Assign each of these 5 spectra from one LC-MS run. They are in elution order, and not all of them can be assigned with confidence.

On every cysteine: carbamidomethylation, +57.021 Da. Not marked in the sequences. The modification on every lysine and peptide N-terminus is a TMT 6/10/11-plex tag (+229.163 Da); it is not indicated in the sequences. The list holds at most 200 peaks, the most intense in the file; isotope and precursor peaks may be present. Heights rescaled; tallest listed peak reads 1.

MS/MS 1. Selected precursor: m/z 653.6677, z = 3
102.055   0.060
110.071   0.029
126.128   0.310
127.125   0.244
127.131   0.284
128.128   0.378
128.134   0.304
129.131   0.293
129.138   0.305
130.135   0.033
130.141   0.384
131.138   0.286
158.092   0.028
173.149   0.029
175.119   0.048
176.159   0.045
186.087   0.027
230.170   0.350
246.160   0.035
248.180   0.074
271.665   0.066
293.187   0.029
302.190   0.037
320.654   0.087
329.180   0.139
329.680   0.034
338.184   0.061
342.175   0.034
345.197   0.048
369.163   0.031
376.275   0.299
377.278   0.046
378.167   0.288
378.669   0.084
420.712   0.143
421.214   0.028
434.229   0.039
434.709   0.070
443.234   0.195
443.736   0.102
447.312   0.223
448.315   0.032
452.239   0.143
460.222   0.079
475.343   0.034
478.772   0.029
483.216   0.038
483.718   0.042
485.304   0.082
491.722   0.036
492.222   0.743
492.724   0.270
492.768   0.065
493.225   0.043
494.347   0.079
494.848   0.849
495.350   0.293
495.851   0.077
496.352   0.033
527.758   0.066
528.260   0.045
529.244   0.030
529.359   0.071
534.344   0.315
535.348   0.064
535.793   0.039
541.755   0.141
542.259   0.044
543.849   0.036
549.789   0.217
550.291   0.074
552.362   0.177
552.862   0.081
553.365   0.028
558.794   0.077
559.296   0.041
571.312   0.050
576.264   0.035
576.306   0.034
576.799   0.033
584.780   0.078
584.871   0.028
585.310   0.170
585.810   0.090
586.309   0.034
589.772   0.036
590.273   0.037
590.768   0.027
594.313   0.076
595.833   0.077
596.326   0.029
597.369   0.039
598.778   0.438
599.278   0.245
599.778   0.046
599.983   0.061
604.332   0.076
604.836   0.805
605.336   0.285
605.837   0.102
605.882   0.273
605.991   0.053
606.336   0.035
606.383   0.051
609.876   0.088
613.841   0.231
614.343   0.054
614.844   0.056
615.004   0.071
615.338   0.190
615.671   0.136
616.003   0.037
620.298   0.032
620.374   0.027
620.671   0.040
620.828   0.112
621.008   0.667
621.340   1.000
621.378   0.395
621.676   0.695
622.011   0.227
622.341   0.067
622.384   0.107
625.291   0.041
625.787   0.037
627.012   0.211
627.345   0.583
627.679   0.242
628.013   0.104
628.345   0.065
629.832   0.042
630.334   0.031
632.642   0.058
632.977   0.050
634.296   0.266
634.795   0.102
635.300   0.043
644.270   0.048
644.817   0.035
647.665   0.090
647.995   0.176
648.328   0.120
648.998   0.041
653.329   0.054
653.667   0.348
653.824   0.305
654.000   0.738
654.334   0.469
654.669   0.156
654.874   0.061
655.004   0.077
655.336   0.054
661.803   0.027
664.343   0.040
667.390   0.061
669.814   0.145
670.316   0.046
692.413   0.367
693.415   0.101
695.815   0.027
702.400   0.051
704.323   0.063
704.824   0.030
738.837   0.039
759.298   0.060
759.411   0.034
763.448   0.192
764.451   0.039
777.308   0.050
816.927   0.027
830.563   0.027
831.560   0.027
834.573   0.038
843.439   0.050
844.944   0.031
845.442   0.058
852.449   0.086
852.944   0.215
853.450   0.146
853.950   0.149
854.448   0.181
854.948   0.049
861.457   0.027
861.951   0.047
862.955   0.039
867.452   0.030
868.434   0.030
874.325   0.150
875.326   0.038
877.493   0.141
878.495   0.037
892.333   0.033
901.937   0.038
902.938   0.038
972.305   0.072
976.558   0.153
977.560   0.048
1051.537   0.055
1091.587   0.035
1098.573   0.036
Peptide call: S[Phospho]RSDIDVNAASSAK
Reliability: 0.70
Competing matches: SRS[Phospho]DIDVNAASSAK 0.25
From protein: CLIP-associating protein 1a isoform X1 (clasp1a, A0AB32TUP5) | Location: 596-609 | Observed mass: 1957.981 Da
Assignments for the first candidate: y1 = 376.275, y2 = 447.312, y3 = 534.344, y4 = 621.378, y5 = 692.413, y6 = 763.448, y7 = 877.493, y8 = 976.558, y9 = 1091.587, b3(2+) = 320.654, b4(2+) = 378.167, b5(2+) = 434.709, b6(2+) = 492.222, b7(2+) = 541.755, b8(2+) = 598.778, b9(2+) = 634.296, b10(2+) = 669.814, y4-H2O(2+) = 302.190, b3-H3PO4(2+) = 271.665, b4-H3PO4(2+) = 329.180, b4-H2O(2+) = 369.163, b6-H3PO4(2+) = 443.234, b6-H2O(2+) = 483.216, b7-H3PO4(2+) = 492.768, b8-H3PO4 = 1098.573, b8-H3PO4(2+) = 549.789, b8-H2O(2+) = 589.772, b9-H3PO4(2+) = 585.310, b9-H2O(2+) = 625.291, b10-H3PO4(2+) = 620.828, b11-H3PO4(2+) = 664.343, b11-H2O(2+) = 704.323, precursor-H3PO4(3+) = 621.008, precursor-H2O(3+) = 647.665, precursor-NH3(3+) = 647.995, precursor(3+) = 653.667, internal NA-CO = 158.092, internal NA = 186.087, cleaved tag = 230.170, reporter ion = 126.128, reporter ion = 127.125, reporter ion = 127.131, reporter ion = 128.128, reporter ion = 128.134, reporter ion = 129.131, reporter ion = 129.138, reporter ion = 130.135, reporter ion = 130.141, reporter ion = 131.138, b4-H3PO4(2+) isotope = 329.680, y1 isotope = 377.278, b4(2+) isotope = 378.669, b6-H3PO4(2+) isotope = 443.736, y2 isotope = 448.315, b6-H2O(2+) isotope = 483.718, b6(2+) isotope = 492.724, b6(2+) 2nd isotope = 493.225, y3 isotope = 535.348, b7(2+) isotope = 542.259, b8-H3PO4(2+) isotope = 550.291, b9-H3PO4(2+) isotope = 585.810, b9-H3PO4(2+) 2nd isotope = 586.309, b8-H2O(2+) isotope = 590.273, b8(2+) isotope = 599.278, b8(2+) 2nd isotope = 599.778, precursor-H3PO4(3+) isotope = 621.340, precursor-H3PO4(3+) 2nd isotope = 621.676, precursor-H3PO4(3+) 3rd isotope = 622.011, b9(2+) isotope = 634.795, b9(2+) 2nd isotope = 635.300, precursor-NH3(3+) isotope = 648.328, precursor(3+) isotope = 654.000, precursor(3+) 2nd isotope = 654.334, precursor(3+) 3rd isotope = 654.669, b10(2+) isotope = 670.316, y5 isotope = 693.415, b11-H2O(2+) isotope = 704.824, y6 isotope = 764.451, y7 isotope = 878.495, y8 isotope = 977.560

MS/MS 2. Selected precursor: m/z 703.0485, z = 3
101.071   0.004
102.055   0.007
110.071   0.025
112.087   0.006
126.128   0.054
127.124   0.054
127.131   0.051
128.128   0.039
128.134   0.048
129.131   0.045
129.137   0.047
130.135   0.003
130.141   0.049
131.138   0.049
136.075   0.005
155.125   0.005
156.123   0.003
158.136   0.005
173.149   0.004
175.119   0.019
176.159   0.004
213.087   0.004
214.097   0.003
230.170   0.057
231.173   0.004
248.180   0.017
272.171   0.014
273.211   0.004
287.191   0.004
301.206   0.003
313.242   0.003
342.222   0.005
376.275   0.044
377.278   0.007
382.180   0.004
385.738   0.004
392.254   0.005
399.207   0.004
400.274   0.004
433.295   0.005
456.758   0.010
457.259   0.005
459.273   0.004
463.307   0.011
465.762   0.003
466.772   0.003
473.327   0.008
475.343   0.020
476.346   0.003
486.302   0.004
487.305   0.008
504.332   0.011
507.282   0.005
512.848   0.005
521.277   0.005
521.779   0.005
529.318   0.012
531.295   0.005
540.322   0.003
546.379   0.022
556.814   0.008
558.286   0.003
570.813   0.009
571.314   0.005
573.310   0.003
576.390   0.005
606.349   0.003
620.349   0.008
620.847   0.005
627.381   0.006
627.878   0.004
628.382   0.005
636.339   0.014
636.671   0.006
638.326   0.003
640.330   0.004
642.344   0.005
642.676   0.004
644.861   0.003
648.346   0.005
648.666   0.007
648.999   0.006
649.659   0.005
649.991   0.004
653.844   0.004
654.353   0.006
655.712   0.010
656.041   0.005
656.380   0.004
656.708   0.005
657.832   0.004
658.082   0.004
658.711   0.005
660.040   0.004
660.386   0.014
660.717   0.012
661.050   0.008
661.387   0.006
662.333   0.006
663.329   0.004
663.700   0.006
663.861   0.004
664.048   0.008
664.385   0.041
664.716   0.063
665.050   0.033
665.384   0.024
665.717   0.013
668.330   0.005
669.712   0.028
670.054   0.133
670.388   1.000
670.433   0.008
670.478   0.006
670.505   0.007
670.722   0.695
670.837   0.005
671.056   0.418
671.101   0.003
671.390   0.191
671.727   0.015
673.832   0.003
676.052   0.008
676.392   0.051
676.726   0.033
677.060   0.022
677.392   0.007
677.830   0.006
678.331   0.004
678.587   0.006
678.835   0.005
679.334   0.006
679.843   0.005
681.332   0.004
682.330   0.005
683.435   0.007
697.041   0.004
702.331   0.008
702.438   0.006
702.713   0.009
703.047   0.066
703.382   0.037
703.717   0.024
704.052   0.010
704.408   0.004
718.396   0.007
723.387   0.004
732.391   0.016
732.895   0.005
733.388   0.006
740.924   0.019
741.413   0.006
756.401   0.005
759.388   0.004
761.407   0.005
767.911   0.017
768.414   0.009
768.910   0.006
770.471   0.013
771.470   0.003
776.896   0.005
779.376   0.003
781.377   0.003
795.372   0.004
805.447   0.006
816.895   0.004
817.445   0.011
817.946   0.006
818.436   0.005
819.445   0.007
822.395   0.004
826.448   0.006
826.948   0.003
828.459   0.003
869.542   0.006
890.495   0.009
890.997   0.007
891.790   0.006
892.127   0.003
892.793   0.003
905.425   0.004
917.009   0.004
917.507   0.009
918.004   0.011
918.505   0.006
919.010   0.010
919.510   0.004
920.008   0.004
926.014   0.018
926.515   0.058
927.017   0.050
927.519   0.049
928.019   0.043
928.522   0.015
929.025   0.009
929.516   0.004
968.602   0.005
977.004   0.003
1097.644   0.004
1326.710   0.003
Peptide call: GLETGS[Phospho]REVVSHAVK
Reliability: 0.55
Competing matches: GLET[Phospho]GSREVVSHAVK 0.35; anything else 0.10
Observed mass: 2106.124 Da
Assignments for the first candidate: y1 = 376.275, y2 = 475.343, y3 = 546.379, y4 = 683.435, y4(2+) = 342.222, y5 = 770.471, y5(2+) = 385.738, y6 = 869.542, y7 = 968.602, y8 = 1097.644, y9(2+) = 627.381, b1 = 287.191, b2 = 400.274, b3 = 529.318, b12(2+) = 781.377, b13(2+) = 816.895, y8-H2O(2+) = 540.322, y12-H3PO4(2+) = 740.924, y13-H3PO4(2+) = 805.447, b6-H3PO4 = 756.401, b7-H3PO4(2+) = 456.758, b8-H3PO4(2+) = 521.277, b9-H3PO4(2+) = 570.813, b10-H3PO4(2+) = 620.349, b11-H3PO4 = 1326.710, b11-H3PO4(2+) = 663.861, b12-H3PO4(2+) = 732.391, b13-H3PO4(2+) = 767.911, b14-H3PO4(2+) = 817.445, precursor-H3PO4(3+) = 670.388, precursor-H2O(3+) = 697.041, precursor(3+) = 703.047, imm E = 102.055, imm H = 110.071, imm R-NH3 = 112.087, cleaved tag = 230.170, reporter ion = 126.128, reporter ion = 127.124, reporter ion = 127.131, reporter ion = 128.128, reporter ion = 128.134, reporter ion = 129.131, reporter ion = 129.137, reporter ion = 130.135, reporter ion = 130.141, reporter ion = 131.138, cleaved tag isotope = 231.173, y1 isotope = 377.278, b7-H3PO4(2+) isotope = 457.259, y2 isotope = 476.346, b8-H3PO4(2+) isotope = 521.779, b9-H3PO4(2+) isotope = 571.314, b10-H3PO4(2+) isotope = 620.847, y9(2+) isotope = 627.878, y9(2+) 2nd isotope = 628.382, precursor(3+) isotope = 703.382, precursor(3+) 2nd isotope = 703.717, precursor(3+) 3rd isotope = 704.052, b12-H3PO4(2+) isotope = 732.895, b13-H3PO4(2+) isotope = 768.414, b13-H3PO4(2+) 2nd isotope = 768.910, y5 isotope = 771.470, b14-H3PO4(2+) isotope = 817.946

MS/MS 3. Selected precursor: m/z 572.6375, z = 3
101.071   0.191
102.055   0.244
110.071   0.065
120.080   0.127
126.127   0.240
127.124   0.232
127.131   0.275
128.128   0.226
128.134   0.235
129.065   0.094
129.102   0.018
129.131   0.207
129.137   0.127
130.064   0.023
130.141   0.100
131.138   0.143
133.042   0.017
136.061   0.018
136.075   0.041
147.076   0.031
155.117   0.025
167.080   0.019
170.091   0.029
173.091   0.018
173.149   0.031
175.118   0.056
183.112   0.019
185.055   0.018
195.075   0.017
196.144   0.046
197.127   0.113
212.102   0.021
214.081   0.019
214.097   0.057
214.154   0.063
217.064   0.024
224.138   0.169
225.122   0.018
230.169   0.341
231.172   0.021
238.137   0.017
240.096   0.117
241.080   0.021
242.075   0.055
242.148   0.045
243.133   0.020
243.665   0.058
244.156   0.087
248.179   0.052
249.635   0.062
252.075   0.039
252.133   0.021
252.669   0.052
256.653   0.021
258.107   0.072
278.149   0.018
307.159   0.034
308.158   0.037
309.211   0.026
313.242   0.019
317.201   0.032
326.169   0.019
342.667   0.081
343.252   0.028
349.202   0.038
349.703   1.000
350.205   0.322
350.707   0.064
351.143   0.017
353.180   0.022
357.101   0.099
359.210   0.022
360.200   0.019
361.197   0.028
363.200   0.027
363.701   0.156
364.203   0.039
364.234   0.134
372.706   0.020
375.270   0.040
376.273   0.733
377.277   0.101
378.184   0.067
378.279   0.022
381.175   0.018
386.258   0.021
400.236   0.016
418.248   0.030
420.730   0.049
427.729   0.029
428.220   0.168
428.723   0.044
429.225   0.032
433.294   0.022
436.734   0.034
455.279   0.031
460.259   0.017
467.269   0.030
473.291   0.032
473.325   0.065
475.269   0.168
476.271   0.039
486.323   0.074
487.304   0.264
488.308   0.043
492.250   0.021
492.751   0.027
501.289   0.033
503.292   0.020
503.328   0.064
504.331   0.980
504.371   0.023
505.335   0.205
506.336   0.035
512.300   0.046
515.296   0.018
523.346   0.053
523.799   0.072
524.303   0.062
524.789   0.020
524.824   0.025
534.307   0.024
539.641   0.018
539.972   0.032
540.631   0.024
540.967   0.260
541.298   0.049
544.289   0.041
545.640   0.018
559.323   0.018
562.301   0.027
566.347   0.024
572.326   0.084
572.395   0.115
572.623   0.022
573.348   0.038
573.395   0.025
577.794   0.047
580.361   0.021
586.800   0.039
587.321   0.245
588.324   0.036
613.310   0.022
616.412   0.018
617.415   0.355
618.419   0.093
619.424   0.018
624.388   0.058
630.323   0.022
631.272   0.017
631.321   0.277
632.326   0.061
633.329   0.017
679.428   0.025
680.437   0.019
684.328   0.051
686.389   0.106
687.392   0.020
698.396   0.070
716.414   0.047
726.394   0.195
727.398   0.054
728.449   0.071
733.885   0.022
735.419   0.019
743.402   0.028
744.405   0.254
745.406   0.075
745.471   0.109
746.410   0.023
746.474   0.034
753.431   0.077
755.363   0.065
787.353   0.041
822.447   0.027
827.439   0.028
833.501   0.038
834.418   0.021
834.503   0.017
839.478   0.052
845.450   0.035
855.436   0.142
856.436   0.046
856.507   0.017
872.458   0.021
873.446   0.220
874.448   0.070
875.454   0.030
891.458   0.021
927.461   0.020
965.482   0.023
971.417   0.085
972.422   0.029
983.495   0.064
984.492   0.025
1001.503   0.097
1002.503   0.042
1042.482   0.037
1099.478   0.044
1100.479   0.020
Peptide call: STGSS[Phospho]LEQIQK
Reliability: 0.95
Cleavages seen: 8 of 10 | From protein: Vitellogenin 2 (vtg2, Q1MTC4) | Location: 1146-1156 | Observed mass: 1714.891 Da
Assignments: y1 = 376.273, y2 = 504.331, y2(2+) = 252.669, y3 = 617.415, y3(2+) = 309.211, y4 = 745.471, b1 = 317.201, b2 = 418.248, b3 = 475.269, b4 = 562.301, b7 = 971.417, b8 = 1099.478, y2-H2O = 486.323, y2-NH3 = 487.304, y2-NH3(2+) = 244.156, y4-NH3 = 728.449, y5-H2O = 856.507, b2-H2O = 400.236, b4-H2O = 544.289, b5-H3PO4 = 631.321, b6-H3PO4 = 744.405, b7-H3PO4 = 873.446, b8-H3PO4 = 1001.503, a4 = 534.307, precursor-H3PO4(3+) = 539.972, imm Q = 101.071, imm E = 102.055, cleaved tag = 230.169, reporter ion = 126.127, reporter ion = 127.124, reporter ion = 127.131, reporter ion = 128.128, reporter ion = 128.134, reporter ion = 129.131, reporter ion = 129.137, reporter ion = 130.141, reporter ion = 131.138, cleaved tag isotope = 231.172, y1 isotope = 377.277, y1 2nd isotope = 378.279, b3 isotope = 476.271, y2-NH3 isotope = 488.308, y2 isotope = 505.335, y2 2nd isotope = 506.336, y3 isotope = 618.419, y3 2nd isotope = 619.424, b5-H3PO4 isotope = 632.326, b5-H3PO4 2nd isotope = 633.329, b6-H3PO4 isotope = 745.406, b6-H3PO4 2nd isotope = 746.410, y4 isotope = 746.474, b7-H3PO4 isotope = 874.448, b7-H3PO4 2nd isotope = 875.454, b7 isotope = 972.422, b8-H3PO4 isotope = 1002.503, b8 isotope = 1100.479

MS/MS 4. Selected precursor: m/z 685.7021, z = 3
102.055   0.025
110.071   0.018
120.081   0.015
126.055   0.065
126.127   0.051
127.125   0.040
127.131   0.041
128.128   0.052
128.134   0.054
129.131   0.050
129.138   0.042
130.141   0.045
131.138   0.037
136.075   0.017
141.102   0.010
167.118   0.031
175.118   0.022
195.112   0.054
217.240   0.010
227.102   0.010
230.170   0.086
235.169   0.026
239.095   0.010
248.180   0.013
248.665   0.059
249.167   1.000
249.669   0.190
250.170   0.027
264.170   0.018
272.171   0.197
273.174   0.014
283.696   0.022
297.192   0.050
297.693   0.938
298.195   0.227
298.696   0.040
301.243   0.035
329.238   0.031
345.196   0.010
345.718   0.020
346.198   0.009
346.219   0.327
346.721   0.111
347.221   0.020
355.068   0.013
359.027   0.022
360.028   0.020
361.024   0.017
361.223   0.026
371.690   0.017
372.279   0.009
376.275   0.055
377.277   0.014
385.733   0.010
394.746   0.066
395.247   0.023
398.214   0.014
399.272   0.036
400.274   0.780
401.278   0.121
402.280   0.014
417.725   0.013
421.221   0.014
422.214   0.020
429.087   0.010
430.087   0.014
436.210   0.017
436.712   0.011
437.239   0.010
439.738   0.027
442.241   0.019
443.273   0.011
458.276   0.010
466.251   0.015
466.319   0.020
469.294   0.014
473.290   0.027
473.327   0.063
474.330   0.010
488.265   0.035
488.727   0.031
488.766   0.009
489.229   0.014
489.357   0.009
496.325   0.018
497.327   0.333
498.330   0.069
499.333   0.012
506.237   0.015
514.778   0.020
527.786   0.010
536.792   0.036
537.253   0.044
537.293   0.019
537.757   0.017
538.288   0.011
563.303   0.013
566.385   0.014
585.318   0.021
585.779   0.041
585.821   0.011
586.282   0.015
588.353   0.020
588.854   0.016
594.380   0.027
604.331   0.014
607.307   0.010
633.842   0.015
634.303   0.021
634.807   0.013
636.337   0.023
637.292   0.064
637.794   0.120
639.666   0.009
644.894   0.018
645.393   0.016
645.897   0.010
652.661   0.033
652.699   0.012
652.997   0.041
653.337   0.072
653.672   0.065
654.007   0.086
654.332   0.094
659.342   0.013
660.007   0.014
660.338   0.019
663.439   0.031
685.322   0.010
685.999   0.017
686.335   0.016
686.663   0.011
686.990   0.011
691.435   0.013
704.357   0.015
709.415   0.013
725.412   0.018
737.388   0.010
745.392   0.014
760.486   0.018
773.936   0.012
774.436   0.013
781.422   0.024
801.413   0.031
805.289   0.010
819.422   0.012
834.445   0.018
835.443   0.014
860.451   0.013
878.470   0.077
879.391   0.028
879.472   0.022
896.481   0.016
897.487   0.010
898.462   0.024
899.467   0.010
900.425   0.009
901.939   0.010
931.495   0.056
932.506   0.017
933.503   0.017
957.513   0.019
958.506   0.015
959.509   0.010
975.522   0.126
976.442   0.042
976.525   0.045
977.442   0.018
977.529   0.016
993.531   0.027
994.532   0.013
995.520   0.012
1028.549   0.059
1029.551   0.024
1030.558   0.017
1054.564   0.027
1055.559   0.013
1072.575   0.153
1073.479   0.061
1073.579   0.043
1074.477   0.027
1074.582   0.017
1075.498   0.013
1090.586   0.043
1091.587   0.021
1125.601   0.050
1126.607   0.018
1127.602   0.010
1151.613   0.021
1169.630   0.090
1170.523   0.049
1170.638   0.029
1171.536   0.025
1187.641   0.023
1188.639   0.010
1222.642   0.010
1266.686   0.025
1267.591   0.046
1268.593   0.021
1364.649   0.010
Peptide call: VAPPPPPPPPPLETS[Phospho]PR
Reliability: 0.90
Competing matches: VAPPPPPPPPPLET[Phospho]SPR 0.10
Cleavages seen: 12 of 16 | From protein: E3 ubiquitin-protein ligase UBR4 isoform X1 (ubr4, A0AC58IL79) | Location: 651-667 | Observed mass: 2054.084 Da
Assignments for the first candidate: y1 = 175.118, y2 = 272.171, y7 = 879.391, y8 = 976.442, y8(2+) = 488.727, y9(2+) = 537.253, y10(2+) = 585.779, y11(2+) = 634.303, y12 = 1364.649, b1 = 329.238, b2 = 400.274, b3 = 497.327, b4 = 594.380, b5 = 691.435, y4-H3PO4 = 442.241, y7-H3PO4 = 781.422, y8-H3PO4 = 878.470, y8-H3PO4(2+) = 439.738, y9-H3PO4 = 975.522, y9-H3PO4(2+) = 488.265, y10-H3PO4 = 1072.575, y10-H3PO4(2+) = 536.792, y11-H3PO4 = 1169.630, y11-H3PO4(2+) = 585.318, y12-H3PO4 = 1266.686, y12-H3PO4(2+) = 633.842, a1 = 301.243, a2 = 372.279, a4 = 566.385, a5 = 663.439, internal PPLE = 437.239, internal PPLET = 538.288, imm E = 102.055, cleaved tag = 230.170, reporter ion = 126.127, reporter ion = 127.125, reporter ion = 127.131, reporter ion = 128.128, reporter ion = 128.134, reporter ion = 129.131, reporter ion = 129.138, reporter ion = 130.141, reporter ion = 131.138, y2 isotope = 273.174, b2 isotope = 401.278, b2 2nd isotope = 402.280, y9-H3PO4(2+) isotope = 488.766, y8(2+) isotope = 489.229, b3 isotope = 498.330, b3 2nd isotope = 499.333, y10-H3PO4(2+) isotope = 537.293, y9(2+) isotope = 537.757, y11-H3PO4(2+) isotope = 585.821, y10(2+) isotope = 586.282, y11(2+) isotope = 634.807, y8-H3PO4 isotope = 879.472, y9-H3PO4 isotope = 976.525, y8 isotope = 977.442, y9-H3PO4 2nd isotope = 977.529, y10-H3PO4 isotope = 1073.579, y10-H3PO4 2nd isotope = 1074.582, y11-H3PO4 isotope = 1170.638

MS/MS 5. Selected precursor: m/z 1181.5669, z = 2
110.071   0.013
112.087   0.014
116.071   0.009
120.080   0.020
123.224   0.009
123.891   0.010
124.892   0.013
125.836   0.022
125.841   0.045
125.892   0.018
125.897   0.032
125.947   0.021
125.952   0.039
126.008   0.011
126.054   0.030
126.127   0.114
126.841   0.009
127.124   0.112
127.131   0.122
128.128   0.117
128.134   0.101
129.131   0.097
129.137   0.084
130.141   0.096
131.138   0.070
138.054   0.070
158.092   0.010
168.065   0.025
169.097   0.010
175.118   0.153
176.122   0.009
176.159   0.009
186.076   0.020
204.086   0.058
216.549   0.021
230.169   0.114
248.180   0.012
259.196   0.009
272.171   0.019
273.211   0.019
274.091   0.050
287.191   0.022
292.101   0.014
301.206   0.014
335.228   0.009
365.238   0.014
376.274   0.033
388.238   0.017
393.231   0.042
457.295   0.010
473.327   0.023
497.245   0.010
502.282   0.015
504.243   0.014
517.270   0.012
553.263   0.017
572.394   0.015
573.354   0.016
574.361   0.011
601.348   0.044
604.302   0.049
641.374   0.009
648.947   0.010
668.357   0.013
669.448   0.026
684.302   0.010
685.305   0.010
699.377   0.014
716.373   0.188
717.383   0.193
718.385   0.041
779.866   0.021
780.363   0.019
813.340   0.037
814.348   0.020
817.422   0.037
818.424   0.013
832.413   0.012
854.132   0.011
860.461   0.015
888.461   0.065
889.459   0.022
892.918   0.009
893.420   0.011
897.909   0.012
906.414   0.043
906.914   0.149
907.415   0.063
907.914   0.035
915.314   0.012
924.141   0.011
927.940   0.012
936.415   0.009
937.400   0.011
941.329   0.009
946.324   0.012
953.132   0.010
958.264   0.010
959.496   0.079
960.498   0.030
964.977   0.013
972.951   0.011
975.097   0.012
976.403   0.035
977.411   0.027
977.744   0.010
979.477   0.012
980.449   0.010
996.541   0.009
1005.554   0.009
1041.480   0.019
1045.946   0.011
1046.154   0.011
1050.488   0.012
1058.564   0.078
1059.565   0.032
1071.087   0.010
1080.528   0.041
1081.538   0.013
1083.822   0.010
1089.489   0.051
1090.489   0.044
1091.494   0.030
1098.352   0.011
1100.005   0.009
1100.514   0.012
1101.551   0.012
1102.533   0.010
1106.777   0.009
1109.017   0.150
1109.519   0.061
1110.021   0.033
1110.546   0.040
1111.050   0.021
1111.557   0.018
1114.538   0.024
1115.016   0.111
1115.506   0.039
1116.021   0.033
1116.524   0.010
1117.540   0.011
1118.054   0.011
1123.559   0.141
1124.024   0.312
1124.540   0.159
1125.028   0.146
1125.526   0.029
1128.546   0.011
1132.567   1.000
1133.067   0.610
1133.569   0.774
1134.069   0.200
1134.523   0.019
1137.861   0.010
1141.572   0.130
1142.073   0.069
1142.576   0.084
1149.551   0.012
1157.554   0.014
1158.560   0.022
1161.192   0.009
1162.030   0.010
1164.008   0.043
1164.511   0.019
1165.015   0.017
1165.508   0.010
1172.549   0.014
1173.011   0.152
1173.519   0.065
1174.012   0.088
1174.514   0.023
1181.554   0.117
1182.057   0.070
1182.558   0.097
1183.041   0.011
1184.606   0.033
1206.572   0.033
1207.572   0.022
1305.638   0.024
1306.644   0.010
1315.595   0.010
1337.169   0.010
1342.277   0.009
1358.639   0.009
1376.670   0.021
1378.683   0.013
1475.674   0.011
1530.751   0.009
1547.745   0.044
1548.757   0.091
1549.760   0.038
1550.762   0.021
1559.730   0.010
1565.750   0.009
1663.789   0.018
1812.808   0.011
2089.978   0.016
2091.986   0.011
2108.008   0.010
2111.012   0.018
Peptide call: GTGGVDTAAVGS[Phospho]TFDISNLDR
Reliability: 0.90
Cleavages seen: 16 of 20 | From protein: Creatine kinase U-type, mitochondrial (ckmt1, Q7ZUN7) | Location: 355-375 | Observed mass: 2361.119 Da
Assignments: y1 = 175.118, y4 = 517.270, y5 = 604.302, y6 = 717.383, y7 = 832.413, y8 = 979.477, y9 = 1080.528, b1 = 287.191, b2 = 388.238, b4 = 502.282, b5 = 601.348, b6 = 716.373, b7 = 817.422, b8 = 888.461, b9 = 959.496, b10 = 1058.564, y1-NH3 = 158.092, y6-H2O = 699.377, y10-H3PO4 = 1149.551, y11-H3PO4 = 1206.572, y12-H3PO4 = 1305.638, y13-H3PO4 = 1376.670, y15-H3PO4 = 1548.757, y16-H3PO4 = 1663.789, b12-H3PO4 = 1184.606, b15-H3PO4 = 1547.745, a1 = 259.196, a5 = 573.354, a8 = 860.461, precursor-H3PO4(2+) = 1132.567, precursor-H2O(2+) = 1172.549, precursor(2+) = 1181.554, imm R-NH3 = 112.087, imm F = 120.080, cleaved tag = 230.169, reporter ion = 126.127, reporter ion = 127.124, reporter ion = 127.131, reporter ion = 128.128, reporter ion = 128.134, reporter ion = 129.131, reporter ion = 129.137, reporter ion = 130.141, reporter ion = 131.138, y1 isotope = 176.122, a5 isotope = 574.361, y6 isotope = 718.385, b7 isotope = 818.424, b8 isotope = 889.459, b9 isotope = 960.498, b10 isotope = 1059.565, y9 isotope = 1081.538, precursor-H3PO4(2+) isotope = 1133.067, precursor-H3PO4(2+) 2nd isotope = 1133.569, precursor-H3PO4(2+) 3rd isotope = 1134.069, precursor(2+) isotope = 1182.057, precursor(2+) 2nd isotope = 1182.558, y11-H3PO4 isotope = 1207.572, y12-H3PO4 isotope = 1306.644, y15-H3PO4 isotope = 1549.760, y15-H3PO4 2nd isotope = 1550.762

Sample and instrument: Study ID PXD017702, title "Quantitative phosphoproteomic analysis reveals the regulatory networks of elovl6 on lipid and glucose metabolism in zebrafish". The sample is from Danio rerio. The study asks how loss of the fatty acid elongase elovl6 rewires lipid and glucose metabolism in zebrafish liver. Livers of wild-type and elovl6 knockout fish (three fish pooled per sample, three samples per genotype) were analysed by transcriptomics, TMT proteomics and TMT phosphoproteomics. These runs are high-pH fractions of one TMT-labelled, phosphopeptide-enriched pool holding both genotypes. Conditions of this sample: material: liver; extract: IMAC phosphopeptide enrichment; tmt mix: wild type and elovl6 knockout livers. Protease: trypsin. MS2 spectra: HCD, acquired on Q Exactive Plus.